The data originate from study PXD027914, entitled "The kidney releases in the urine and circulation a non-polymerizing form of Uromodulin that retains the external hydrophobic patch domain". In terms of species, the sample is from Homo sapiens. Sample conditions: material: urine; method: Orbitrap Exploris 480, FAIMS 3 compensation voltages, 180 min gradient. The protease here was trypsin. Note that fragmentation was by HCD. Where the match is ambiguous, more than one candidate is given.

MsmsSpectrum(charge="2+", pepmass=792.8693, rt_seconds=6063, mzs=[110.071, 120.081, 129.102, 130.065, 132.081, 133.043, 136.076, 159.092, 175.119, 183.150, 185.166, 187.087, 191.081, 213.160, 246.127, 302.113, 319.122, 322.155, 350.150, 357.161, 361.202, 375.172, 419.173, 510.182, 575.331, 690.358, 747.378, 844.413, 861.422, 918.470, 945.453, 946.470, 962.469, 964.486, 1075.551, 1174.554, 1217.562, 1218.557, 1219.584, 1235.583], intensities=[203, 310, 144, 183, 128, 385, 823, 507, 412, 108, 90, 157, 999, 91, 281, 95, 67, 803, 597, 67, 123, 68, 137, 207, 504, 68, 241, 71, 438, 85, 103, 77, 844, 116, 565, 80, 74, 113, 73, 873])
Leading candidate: YWC(+57.02)LTNGDTLWR
Probability: 0.99
Molecular formula: C72H101N19O20S | Calculated monoisotopic mass: 1583.7191 Da | Matched intensity: 68% | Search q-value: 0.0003 | Source protein: Polymeric immunoglobulin receptor (PIGR, P01833) | Protein positions: 439-450 | Precursor neutral mass: 1583.724 Da | Specificity: one end was not made by the enzyme | Stretches of unproven order: Y1-W2, T9-L10
Identified fragments:
133.043  immonium C(cam)
136.076  immonium Y
159.092  immonium W
175.119  y1
322.155  a2
350.150  b2
357.161  internal-C(+57.02)LT-H2O
361.202  y2
375.172  internal-C(+57.02)LT
510.182  b3
575.331  y4
690.358  y5
747.378  y6
861.422  y7
962.469  y8
1075.551  y9
1218.557  y10-NH3
1235.583  y10